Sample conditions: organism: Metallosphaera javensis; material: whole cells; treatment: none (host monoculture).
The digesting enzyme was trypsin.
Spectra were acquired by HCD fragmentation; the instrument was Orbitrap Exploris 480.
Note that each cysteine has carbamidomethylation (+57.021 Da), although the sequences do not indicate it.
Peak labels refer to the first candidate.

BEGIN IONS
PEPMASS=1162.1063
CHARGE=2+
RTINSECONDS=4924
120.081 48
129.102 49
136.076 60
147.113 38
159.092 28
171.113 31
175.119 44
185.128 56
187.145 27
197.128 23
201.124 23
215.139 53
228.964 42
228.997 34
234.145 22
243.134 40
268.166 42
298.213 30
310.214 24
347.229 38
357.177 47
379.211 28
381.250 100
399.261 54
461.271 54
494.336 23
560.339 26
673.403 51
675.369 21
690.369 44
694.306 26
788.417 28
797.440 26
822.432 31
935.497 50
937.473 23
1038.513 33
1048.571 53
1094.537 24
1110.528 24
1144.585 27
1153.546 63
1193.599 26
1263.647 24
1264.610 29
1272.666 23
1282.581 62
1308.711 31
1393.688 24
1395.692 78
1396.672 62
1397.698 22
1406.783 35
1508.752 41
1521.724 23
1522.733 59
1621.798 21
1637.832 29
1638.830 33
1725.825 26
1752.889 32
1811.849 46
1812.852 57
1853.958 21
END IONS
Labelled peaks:
147.113	y1
347.229	y3
461.271	y4
560.339	y5
675.369	y6
822.432	y7
937.473	y8
1038.513	y9
1153.546	y10
1282.581	y11
1508.752	y13
1811.849	y16
185.128	b2
298.213	b3
399.261	b4
129.102	y1-H2O
381.250	b4-H2O
494.336	b5-H2O
797.440	b8-H2O
120.081	imm F
1812.852	y16 13C
Possible peptides:
1. LALTISSELLEDTDFDVNTVK [good]
Modified residues: none | Chemical formula: C102H167N23O38 | Precursor error: +5.9 ppm | Matched intensity: 38% | Cleavages seen: 15 of 20